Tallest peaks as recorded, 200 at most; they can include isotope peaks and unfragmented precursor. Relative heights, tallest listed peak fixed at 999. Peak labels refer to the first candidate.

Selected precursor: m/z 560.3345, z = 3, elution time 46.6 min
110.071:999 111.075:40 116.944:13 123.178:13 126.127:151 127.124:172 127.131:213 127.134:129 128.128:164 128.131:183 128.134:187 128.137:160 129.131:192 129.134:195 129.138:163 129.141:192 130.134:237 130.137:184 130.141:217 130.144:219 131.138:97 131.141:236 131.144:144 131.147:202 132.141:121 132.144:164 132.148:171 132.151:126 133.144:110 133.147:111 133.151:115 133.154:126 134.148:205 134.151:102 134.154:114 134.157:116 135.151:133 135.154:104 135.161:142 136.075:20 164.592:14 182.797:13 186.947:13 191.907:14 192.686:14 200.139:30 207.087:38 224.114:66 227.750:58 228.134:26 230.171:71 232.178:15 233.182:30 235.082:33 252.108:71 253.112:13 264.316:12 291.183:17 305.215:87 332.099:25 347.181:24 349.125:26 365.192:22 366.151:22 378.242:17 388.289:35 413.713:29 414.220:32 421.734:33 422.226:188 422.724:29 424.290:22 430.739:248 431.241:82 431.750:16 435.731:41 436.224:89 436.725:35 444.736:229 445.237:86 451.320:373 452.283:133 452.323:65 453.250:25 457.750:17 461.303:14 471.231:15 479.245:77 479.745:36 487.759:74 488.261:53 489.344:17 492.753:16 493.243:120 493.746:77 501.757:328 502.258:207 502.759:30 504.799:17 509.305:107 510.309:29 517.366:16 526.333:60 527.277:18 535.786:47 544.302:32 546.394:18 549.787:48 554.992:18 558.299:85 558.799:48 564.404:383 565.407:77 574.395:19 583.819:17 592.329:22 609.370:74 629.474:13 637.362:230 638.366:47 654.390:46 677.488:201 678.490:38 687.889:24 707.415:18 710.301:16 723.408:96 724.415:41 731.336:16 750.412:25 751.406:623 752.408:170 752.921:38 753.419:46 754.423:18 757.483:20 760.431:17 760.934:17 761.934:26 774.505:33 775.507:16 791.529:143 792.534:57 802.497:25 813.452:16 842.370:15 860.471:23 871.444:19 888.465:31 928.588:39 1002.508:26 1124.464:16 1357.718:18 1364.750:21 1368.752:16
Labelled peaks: 110.07 -> immonium H | 751.41 -> b4 | 564.40 -> y2 | 451.32 -> y1 | 501.76 -> b6^2+ | 130.13 -> tag reporter | 131.14 -> tag reporter | 637.36 -> b3 | 444.74 -> b5^2+ | 130.14 -> tag reporter | 130.14 -> tag reporter | 127.13 -> tag reporter | 502.26 -> b6^2+ M+1 | 134.15 -> tag reporter | 131.15 -> tag reporter | 677.49 -> y3 | 129.13 -> tag reporter | 129.14 -> tag reporter | 129.13 -> tag reporter | 128.13 -> tag reporter | 130.14 -> tag reporter | 128.13 -> tag reporter | 127.12 -> tag reporter | 132.15 -> tag reporter | 752.41 -> b4 M+1 | 128.13 -> tag reporter | 132.14 -> tag reporter | 129.14 -> tag reporter | 128.14 -> tag reporter | 126.13 -> tag reporter | 131.14 -> tag reporter | 791.53 -> y4 | 135.16 -> tag reporter | 452.28 -> b1 | 135.15 -> tag reporter | 127.13 -> tag reporter | 132.15 -> tag reporter | 133.15 -> tag reporter | 132.14 -> tag reporter | 493.24 -> b6-NH3^2+ | 134.16 -> tag reporter | 133.15 -> tag reporter | 134.15 -> tag reporter | 133.15 -> tag reporter | 133.14 -> tag reporter | 509.31 -> b2 | 135.15 -> tag reporter | 134.15 -> tag reporter | 131.14 -> tag reporter | 723.41 -> a4 | 436.22 -> b5-NH3^2+ | 305.22 -> cleaved tag | 445.24 -> b5^2+ M+1 | 558.30 -> b7^2+ | 493.75 -> b6-NH3^2+ M+1 | 565.41 -> y2 M+1 | 609.37 -> a3 | 252.11 -> internal NH | 224.11 -> internal NH-CO | 452.32 -> y1 M+1 | 792.53 -> y4 M+1 | 558.80 -> b7^2+ M+1 | 549.79 -> b7-NH3^2+ | 638.37 -> b3 M+1 | 724.42 -> a4 M+1 | 435.73 -> b5-H2O^2+ | 111.08 -> immonium H M+1 | 928.59 -> y5 | 678.49 -> y3 M+1 | 436.73 -> b5-NH3^2+ M+1 | 774.51 -> y4-NH3 | 888.47 -> b5 | 502.76 -> b6^2+ M+2 | 200.14 -> internal NL-CO | 510.31 -> b2 M+1 | 1002.51 -> b6 | 228.13 -> internal NL | 860.47 -> a5 | 424.29 -> a1 | 365.19 -> internal HNL | 366.15 -> internal NHN | 871.44 -> b5-NH3 | 546.39 -> y2-H2O | 492.75 -> b6-H2O^2+ | 775.51 -> y4-NH3 M+1 | 253.11 -> internal NH M+1
Candidate peptides: {"[TMTpro]-FGQNHNLLK[TMTpro]": 0.99}
Modified residues: a TMTpro tag on the N-terminus and a TMTpro tag on K9; Chemical formula: C64[13C]14H125N17[15N]4O19; Mass error: +0.3 ppm; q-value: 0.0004; Protein's organism: Homo sapiens

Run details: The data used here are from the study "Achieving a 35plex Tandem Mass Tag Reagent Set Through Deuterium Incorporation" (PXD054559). The sample under study is from Homo sapiens. Digestion of the proteins employed trypsin. Fragmentation by HCD.